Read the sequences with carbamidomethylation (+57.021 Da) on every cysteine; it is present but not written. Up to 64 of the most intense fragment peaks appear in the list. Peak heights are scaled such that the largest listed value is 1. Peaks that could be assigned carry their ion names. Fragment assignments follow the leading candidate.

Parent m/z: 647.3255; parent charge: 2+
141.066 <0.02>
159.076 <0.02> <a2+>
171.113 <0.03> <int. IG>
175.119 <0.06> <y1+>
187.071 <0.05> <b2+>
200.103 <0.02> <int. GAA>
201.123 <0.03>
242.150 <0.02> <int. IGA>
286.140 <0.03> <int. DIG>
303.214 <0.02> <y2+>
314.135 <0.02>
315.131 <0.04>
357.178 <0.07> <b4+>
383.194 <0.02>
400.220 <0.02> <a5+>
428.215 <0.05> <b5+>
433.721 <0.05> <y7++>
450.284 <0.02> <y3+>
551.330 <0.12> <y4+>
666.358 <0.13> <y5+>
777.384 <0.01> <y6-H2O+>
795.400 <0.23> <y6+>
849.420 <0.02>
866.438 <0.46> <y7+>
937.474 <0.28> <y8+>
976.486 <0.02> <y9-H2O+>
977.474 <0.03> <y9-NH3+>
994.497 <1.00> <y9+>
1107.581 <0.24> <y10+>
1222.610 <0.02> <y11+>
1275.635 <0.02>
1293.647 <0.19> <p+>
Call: ADIGAAEDTFKR
How sure: 99%
Alternatives: none close
Modifications: none
Formula: C55H88N16O20
Monoisotopic mass: 1292.6361 Da
Precursor error: +0.3 ppm
Bonds covered: 11 of 11
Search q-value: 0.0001
Protein: MICOS complex subunit MIC60 (LOC113494706, A0A7E5VKW5)
Location: 315-326
Species: Trichoplusia ni
Residues whose order the peaks leave open: none

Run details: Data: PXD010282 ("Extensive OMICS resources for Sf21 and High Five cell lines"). Species in the dataset: Spodoptera frugiperda and Trichoplusia ni. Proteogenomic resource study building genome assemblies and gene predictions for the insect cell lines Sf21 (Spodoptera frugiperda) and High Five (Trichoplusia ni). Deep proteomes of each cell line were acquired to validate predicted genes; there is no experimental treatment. Sample conditions: strain: High Five; material: cells; extract: tryptic peptides, high pH reversed-phase prefractionated; method: MaxQuant Andromeda peak list, HCD FTMS. For digestion, trypsin was used. Multiply charged fragments may be listed at their singly charged m/z, since the data were charge-deconvoluted.